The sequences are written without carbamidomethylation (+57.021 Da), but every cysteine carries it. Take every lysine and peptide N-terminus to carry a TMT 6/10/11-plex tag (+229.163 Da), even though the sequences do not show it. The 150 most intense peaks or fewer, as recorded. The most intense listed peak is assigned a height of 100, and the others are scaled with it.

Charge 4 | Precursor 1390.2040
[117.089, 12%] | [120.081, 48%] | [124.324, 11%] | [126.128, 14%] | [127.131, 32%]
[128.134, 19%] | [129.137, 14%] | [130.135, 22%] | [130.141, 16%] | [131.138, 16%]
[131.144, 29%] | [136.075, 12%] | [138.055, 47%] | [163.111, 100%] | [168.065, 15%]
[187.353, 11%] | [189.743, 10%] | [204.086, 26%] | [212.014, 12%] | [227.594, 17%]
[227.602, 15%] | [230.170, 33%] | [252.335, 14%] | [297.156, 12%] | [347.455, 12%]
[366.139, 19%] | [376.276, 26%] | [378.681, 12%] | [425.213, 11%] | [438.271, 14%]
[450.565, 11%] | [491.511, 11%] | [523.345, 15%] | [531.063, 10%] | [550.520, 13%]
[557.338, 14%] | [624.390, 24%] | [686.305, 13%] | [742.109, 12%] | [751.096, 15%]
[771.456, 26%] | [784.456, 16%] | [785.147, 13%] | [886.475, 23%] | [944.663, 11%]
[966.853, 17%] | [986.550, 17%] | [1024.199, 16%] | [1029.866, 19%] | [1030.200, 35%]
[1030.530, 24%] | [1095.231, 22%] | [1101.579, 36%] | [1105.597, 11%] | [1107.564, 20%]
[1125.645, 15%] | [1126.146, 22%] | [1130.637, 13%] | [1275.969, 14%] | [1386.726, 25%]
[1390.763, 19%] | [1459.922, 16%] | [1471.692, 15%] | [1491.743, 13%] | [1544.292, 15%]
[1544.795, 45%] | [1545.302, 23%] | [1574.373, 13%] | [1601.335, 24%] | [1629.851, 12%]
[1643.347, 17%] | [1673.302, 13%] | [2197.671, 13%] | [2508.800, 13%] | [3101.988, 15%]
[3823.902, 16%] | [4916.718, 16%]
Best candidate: GLATFCLDKEALKDEYDDLSDLTPAQQETLSDWDSQFTFK (0.90)
Formula: C237[13C]16H386N52[15N]4O81S
Monoisotopic mass: 5556.7946 Da
Share of listed intensity explained: 46%
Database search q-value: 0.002
Organism: Mus musculus
Precursor neutral mass: 5556.787 Da
Fragment ions: 120.081: Imm-F, 126.128: reporter, 127.131: reporter, 128.134: reporter, 129.137: reporter, 130.135: reporter, 130.141: reporter, 131.138: reporter, 131.144: reporter, 136.075: Imm-Y, 230.170: intact tag, 297.156: int(PAQ), 376.276: y1, 425.213: int(PAQQ), 523.345: y2, 624.390: y3, 771.456: y4, 886.475: b17 3+, 986.550: y6, 1029.866: b21 3+, 1030.200: b21 3+ isotope, 1030.530: b21 3+ 2nd isotope, 1101.579: y7, 1107.564: b8, 1125.645: b14 2+, 1126.146: b14 2+ isotope, 1386.726: b18 2+, 1544.292: b21 2+, 1544.795: b21 2+ isotope, 1545.302: b21 2+ 2nd isotope

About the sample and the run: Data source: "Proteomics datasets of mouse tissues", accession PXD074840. The origin of the sample is Mus musculus. Recorded for this sample: strain: C57BL/6N; sex: male and female mixed in TMT set. The digesting enzyme was trypsin. The instrument in this experiment was Orbitrap Exploris 240; ions were fragmented by HCD.